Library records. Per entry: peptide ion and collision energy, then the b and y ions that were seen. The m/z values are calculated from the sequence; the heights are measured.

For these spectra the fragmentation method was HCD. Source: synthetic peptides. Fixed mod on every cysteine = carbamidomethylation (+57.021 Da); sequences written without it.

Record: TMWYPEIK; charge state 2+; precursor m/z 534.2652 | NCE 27
147.113 <0.04> (y1) / 233.095 <0.22> (b2) / 260.197 <0.10> (y2) /
418.221 <0.05> (y6 2+) / 419.175 <0.07> (b3) / 483.741 <0.04> (y7 2+) /
486.292 <0.53> (y4) / 582.238 <0.01> (b4) / 649.356 <0.30> (y5) /
835.435 <1.00> (y6) / 966.475 <0.03> (y7)

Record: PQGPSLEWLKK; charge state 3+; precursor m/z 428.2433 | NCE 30
147.113 <0.43> (y1) / 226.119 <0.59> (b2) / 275.208 <0.67> (y2) /
283.140 <0.60> (b3) / 287.689 <0.20> (y4 2+) / 388.292 <0.52> (y3) /
467.225 <0.94> (b5) / 500.795 <0.24> (y8 2+) / 529.306 <0.28> (y9 2+) /
574.371 <1.00> (y4) / 580.309 <0.28> (b6) / 703.414 <0.73> (y5) /
709.352 <0.16> (b7) / 903.530 <0.23> (y7)

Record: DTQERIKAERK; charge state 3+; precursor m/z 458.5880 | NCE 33
147.113 <0.05> (y1) / 217.082 <0.11> (b2) / 252.150 <0.02> (y4 2+) /
303.214 <0.04> (y2) / 316.198 <0.02> (y5 2+) / 432.257 <0.05> (y3) /
450.791 <0.18> (y7 2+) / 503.294 <0.34> (y4) / 515.312 <0.76> (y8 2+) /
579.341 <1.00> (y9 2+) / 629.865 <0.17> (y10 2+) / 631.389 <0.11> (y5) /
743.368 <0.02> (b6) / 744.473 <0.04> (y6)

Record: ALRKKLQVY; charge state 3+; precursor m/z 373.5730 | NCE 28
182.081 <0.75> (y1) / 185.128 <0.03> (b2) / 281.150 <0.04> (y2) /
299.213 <0.03> (b5 2+) / 341.230 <0.04> (b3) / 355.755 <0.05> (b6 2+) /
419.785 <0.32> (b7 2+) / 467.795 <0.02> (y7 2+) / 469.325 <1.00> (b4) /
524.337 <0.05> (y8 2+) / 597.419 <0.05> (b5) / 710.504 <0.03> (b6) /
838.562 <0.02> (b7)

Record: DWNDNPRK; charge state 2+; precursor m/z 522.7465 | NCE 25
147.113 <0.10> (y1) / 302.114 <0.61> (b2) / 303.214 <0.02> (y2) /
372.193 <0.30> (y6 2+) / 400.267 <0.20> (y3) / 416.156 <0.09> (b3) /
449.694 <0.02> (b7 2+) / 465.233 <1.00> (y7 2+) / 514.310 <0.57> (y4) /
531.183 <0.25> (b4) / 629.337 <0.34> (y5) / 645.226 <0.04> (b5) /
743.379 <0.97> (y6) / 898.380 <0.09> (b7)

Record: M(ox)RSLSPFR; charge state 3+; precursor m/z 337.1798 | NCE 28
175.119 <0.33> (y1) / 196.092 <0.02> (b3 2+) / 210.124 <0.31> (y3 2+) /
253.640 <0.03> (y4 2+) / 296.150 <0.05> (b5 2+) / 304.144 <0.03> (b2) /
310.182 <0.02> (y5 2+) / 322.187 <0.28> (y2) / 391.176 <0.20> (b3) /
419.240 <1.00> (y3) / 431.748 <0.03> (y7 2+) / 504.260 <0.43> (b4) /
506.272 <0.22> (y4) / 591.292 <0.08> (b5)

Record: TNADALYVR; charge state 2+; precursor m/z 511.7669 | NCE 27
175.119 <0.13> (y1) / 216.098 <1.00> (b2) / 274.187 <0.13> (y2) /
287.135 <0.21> (b3) / 402.162 <0.08> (b4) / 437.251 <0.53> (y3) /
461.243 <0.03> (y8 2+) / 473.199 <0.04> (b5) / 550.335 <0.48> (y4) /
586.283 <0.02> (b6) / 621.372 <0.75> (y5) / 736.399 <0.62> (y6) /
807.436 <0.93> (y7) / 921.479 <0.07> (y8)

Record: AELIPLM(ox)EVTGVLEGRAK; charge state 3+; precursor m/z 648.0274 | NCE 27
201.087 <0.15> (b2) / 314.171 <0.29> (b3) / 427.255 <0.06> (b4) /
431.272 <0.01> (y4) / 560.315 <0.01> (y5) / 653.345 <0.02> (y12 2+) /
673.399 <0.02> (y6) / 709.887 <0.02> (y13 2+) / 758.414 <1.00> (y14 2+) /
814.956 <0.13> (y15 2+) / 829.489 <0.01> (y8) / 871.498 <0.10> (y16 2+) /
930.537 <0.02> (y9)

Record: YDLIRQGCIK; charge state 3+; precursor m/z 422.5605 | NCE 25
147.113 <0.05> (y1) / 260.197 <0.02> (y2) / 279.098 <0.09> (b2) /
381.208 <0.07> (y6 2+) / 437.750 <0.14> (y7 2+) / 477.249 <0.01> (y4) /
494.292 <0.63> (y8 2+) / 551.805 <1.00> (y9 2+)

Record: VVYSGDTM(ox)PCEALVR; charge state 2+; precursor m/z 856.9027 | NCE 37
175.119 <0.18> (y1) / 199.144 <0.32> (b2) / 274.187 <0.05> (y2) /
362.207 <0.04> (b3) / 387.271 <0.06> (y3) / 422.721 <0.05> (y7 2+) /
458.309 <0.12> (y4) / 587.351 <0.07> (y5) / 747.382 <0.04> (y6) /
844.435 <1.00> (y7) / 991.470 <0.06> (y8) / 1092.518 <0.07> (y9) /
1264.566 <0.04> (y11) / 1351.598 <0.05> (y12) / 1514.661 <0.03> (y13)

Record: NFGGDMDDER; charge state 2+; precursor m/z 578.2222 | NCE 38
175.119 <0.50> (y1) / 262.119 <0.16> (b2) / 304.162 <1.00> (y2) /
319.140 <0.03> (b3) / 419.188 <0.27> (y3) / 534.215 <0.12> (y4) /
665.256 <0.40> (y5) / 780.283 <0.10> (y6) / 837.304 <0.23> (y7) /
894.326 <0.89> (y8) / 1041.394 <0.04> (y9)

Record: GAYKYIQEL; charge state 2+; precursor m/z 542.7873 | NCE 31
129.066 <0.29> (b2) / 132.102 <0.90> (y1) / 261.145 <0.13> (y2) /
292.129 <0.13> (b3) / 348.689 <0.09> (b6 2+) / 389.203 <0.09> (y3) /
412.719 <0.03> (b7 2+) / 420.224 <0.24> (b4) / 477.240 <0.04> (b8 2+) /
583.287 <0.56> (b5) / 696.372 <1.00> (b6) / 793.445 <0.12> (y6) /
824.430 <0.31> (b7) / 953.473 <0.15> (b8) / 956.509 <0.09> (y7)